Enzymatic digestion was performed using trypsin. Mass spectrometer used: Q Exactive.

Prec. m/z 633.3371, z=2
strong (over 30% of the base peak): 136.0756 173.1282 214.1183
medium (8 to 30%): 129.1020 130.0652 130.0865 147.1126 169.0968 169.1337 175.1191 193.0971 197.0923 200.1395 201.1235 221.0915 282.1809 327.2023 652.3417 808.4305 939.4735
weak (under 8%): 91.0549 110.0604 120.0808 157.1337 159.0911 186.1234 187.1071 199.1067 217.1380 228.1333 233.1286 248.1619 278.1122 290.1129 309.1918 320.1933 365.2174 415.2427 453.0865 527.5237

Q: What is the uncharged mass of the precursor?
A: Take the m/z, subtract 1.00728, multiply what remains by 2, and you get 1264.660 Da.

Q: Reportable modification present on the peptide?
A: None.

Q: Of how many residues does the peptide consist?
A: Its length is 11 residues.

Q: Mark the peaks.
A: imm Y = 136.0756; internal VT-CO = 173.1282; y1 = 175.1191; a2 = 186.1234; b2-NH3 = 197.0923; internal NL-CO = 200.1395; internal VT = 201.1235; b2 = 214.1183; internal NL = 228.1333; internal YN = 278.1122; b3-H2O = 309.1918; b3 = 327.2023; y5 = 652.3417; y7 = 808.4305; y8 = 939.4735

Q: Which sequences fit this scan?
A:
1. VNLMGVYNVTR, probability 99%